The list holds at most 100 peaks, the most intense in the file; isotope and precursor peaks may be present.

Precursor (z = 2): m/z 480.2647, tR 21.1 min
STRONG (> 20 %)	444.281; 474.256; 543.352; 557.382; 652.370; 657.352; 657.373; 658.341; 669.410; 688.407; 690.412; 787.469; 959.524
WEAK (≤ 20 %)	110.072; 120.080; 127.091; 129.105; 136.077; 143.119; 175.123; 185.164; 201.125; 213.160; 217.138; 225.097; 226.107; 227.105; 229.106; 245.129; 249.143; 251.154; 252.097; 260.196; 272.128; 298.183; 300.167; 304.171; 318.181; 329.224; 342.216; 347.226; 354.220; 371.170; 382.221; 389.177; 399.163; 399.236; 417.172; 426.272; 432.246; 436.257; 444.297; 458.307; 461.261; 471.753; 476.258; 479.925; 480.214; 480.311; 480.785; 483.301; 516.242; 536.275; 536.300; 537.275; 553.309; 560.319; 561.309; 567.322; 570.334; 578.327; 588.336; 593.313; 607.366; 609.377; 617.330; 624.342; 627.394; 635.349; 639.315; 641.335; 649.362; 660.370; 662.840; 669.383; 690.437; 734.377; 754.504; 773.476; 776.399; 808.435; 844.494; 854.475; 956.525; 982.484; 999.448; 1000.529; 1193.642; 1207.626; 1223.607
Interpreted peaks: 120.080: imm. F, 252.097: b3-18, 260.196: y2, 329.224: y3-18, 347.226: y3, 399.163: b4-18, 417.172: b4, 426.272: y4-18, 444.281: y4, 471.753: prec-17^2, 516.242: b5, 543.352: y5, 690.412: y6, 787.469: y7, 844.494: y8
Leading candidate: DGPFVPSLK 0.90
Mods: none | Chemical formula: C45H70N10O13 | Explained intensity: 22% | Backbone bonds with an ion: 7 of 8 | Order taken from the database: L8-K9

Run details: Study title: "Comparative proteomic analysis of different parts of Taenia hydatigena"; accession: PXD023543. Derived from Taenia hydatigena. The study compares the proteomes of two parts of the larval cyst (Cysticercus tenuicollis) of the canine tapeworm Taenia hydatigena: the scolex (CS) and the cyst without the scolex (CWS). The cysts were collected from the mesentery of slaughtered sheep and profiled by label-free LC-MS/MS, with selected proteins validated by Western blotting. The digesting enzyme was trypsin. Instrument = TripleTOF 5600.